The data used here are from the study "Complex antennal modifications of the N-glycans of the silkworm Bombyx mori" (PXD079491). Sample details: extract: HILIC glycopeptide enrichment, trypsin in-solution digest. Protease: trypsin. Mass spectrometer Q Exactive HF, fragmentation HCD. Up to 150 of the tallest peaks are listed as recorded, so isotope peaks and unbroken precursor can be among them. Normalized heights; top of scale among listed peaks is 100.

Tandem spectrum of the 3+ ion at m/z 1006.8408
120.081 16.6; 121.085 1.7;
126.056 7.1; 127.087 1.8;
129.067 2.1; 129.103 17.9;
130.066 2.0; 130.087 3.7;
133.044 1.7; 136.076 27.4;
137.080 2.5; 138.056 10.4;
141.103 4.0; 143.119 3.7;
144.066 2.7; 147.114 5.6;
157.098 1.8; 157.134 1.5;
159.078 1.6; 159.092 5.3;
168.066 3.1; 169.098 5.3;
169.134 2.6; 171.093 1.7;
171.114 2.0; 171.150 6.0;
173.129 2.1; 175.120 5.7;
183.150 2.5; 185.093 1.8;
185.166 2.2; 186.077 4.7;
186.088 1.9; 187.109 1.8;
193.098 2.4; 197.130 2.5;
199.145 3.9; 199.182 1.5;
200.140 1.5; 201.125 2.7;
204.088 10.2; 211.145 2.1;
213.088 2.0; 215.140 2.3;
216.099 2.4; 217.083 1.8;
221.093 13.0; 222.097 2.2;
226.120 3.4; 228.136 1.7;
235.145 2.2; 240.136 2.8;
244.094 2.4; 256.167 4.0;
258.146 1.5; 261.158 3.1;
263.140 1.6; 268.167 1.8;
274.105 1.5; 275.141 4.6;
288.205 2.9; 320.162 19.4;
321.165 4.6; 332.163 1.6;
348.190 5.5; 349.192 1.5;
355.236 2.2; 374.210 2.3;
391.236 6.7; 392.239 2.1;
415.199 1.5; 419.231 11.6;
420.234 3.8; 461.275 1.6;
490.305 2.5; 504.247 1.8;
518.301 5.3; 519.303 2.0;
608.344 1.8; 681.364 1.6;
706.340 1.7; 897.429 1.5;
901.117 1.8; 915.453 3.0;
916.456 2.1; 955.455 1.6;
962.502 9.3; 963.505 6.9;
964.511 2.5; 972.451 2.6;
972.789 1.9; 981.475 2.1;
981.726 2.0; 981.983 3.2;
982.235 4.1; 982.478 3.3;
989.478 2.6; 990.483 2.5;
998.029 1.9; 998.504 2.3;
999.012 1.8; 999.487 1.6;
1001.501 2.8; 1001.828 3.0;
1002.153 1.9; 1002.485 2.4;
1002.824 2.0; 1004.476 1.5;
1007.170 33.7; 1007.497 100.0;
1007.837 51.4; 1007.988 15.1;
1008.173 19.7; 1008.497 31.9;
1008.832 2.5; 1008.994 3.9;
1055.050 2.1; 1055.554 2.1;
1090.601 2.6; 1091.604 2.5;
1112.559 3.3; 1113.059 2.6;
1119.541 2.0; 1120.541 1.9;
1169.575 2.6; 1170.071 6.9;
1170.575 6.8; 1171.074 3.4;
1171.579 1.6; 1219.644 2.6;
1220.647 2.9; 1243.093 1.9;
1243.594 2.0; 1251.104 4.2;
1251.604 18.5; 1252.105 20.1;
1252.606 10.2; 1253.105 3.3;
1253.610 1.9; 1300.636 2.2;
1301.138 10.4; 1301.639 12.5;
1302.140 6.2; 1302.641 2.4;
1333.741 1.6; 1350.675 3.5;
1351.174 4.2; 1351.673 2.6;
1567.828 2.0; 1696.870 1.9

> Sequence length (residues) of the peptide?
A total of 26 residues.

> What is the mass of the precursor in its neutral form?
It is 3017.501 Da, since (m/z − 1.00728) × 3 gives that value.

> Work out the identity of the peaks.
y1 +K at 147.11, y2 +N at 261.16, y3 +S at 348.19, y4 +I at 461.28, y5 +F at 608.34, y8 +PQE at 962.50, y9 +K at 1090.60, y10 +E at 1219.64, y20++ at 1169.58, y21++ +Y at 1251.10, y22++ +V at 1300.64, b2 +YG at 221.09, b3 +V at 320.16, b4 +V at 419.23, b5 +V at 518.30, b6 +Y at 681.36, y1-H2O at 129.10, y1-NH3 at 130.09, a2 at 193.10, a4 at 391.24, a5 at 490.31, int(GVV) at 256.17, int(GVVV) at 355.24, immonium F at 120.08, immonium Y at 136.08, immonium F 13C at 121.09, immonium Y 13C at 137.08, b2 13C at 222.10, b3 13C at 321.17, y3 13C at 349.19, a4 13C at 392.24, b4 13C at 420.23, b5 13C at 519.30, y8 13C at 963.51, y8 13C2 at 964.51, y9 13C at 1091.60, y20++ 13C at 1170.07, y20++ 13C2 at 1170.58, y20++ 13C3 at 1171.07, y10 13C at 1220.65

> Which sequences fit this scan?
{"YGVVVYDDNGQIESFIEKPQEFISNK": "near certain"}

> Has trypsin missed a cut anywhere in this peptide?
Zero missed sites.

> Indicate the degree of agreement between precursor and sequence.
theoretical_mz=1006.8292; error=+11.5 ppm.

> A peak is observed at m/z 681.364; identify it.
The peak at m/z 681.364 comes from b6, that is, the first 6 residues (YGVVVY), charge 1+.

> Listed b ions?
b2, b3, b4, b5 and b6.